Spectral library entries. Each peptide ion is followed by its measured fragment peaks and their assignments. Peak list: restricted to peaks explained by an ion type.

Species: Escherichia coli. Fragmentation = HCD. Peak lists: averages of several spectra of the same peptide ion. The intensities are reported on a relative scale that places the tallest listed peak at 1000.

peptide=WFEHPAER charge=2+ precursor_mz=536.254
472.2515		1000 <y(4)>
110.0717		920 <imm. H>
159.0918		596 <imm. W>
175.1191		571 <y(1)>
609.3104		385 <y(5)>
738.3528		380 <y(6)>
527.7406		350 <prec-NH3++>
306.1602		342 <a(2)>
120.0811		238 <imm. F>
885.4214		184 <y(7)>
84.0451		133 <imm. E-H2O>
267.1089		119 <internal-EH>
305.1590		105 <y(5)++>
334.1554		101 <b(2)>
235.1191		87 <internal-HP>
102.0555		86 <imm. E>
455.2245		84 <y(4)-NH3>
112.0874		84 <imm. R-NH3>
158.0925		79 <y(1)-NH3>
249.0983		73 <internal-EH-H2O>
414.1766		70 <internal-FEH>
443.2137		68 <y(7)++>
375.1986		62 <y(3)>
720.3407		58 <y(6)-H2O>
304.1614		57 <y(2)>
ID confidence: confident, 99%

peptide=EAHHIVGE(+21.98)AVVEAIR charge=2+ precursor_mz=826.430
175.1190		1000 <y(1)>
110.0712		624 <imm. H>
817.9202		358 <prec-NH3++>
338.1455		343 <b(3)>
761.9066		332 <y(14)++>
359.2399		324 <y(3)>
817.4245		307 <prec-H2O++>
1293.6199		208 <b(12)>
1265.6204		181 <a(12)>
475.2055		167 <b(4)>
158.0928		134 <y(1)-NH3>
447.2147		134 <a(4)>
185.1279		129 <internal-AI>
157.1336		119 <internal-AI-CO>
1297.6763		108 <y(12)-NH3>
1160.6246		107 <y(11)-NH3>
102.0548		105 <a(1)>
948.4752		101 <y(9)-NH3>
112.0871		99 <imm. R-NH3>
171.1120		94 <internal-AV>
320.1328		90 <b(3)-H2O>
288.2026		87 <y(2)>
588.2888		85 <b(5)>
271.1768		85 <y(2)-NH3>
647.3115		82 <b(12)++>
ID confidence: confident, 99%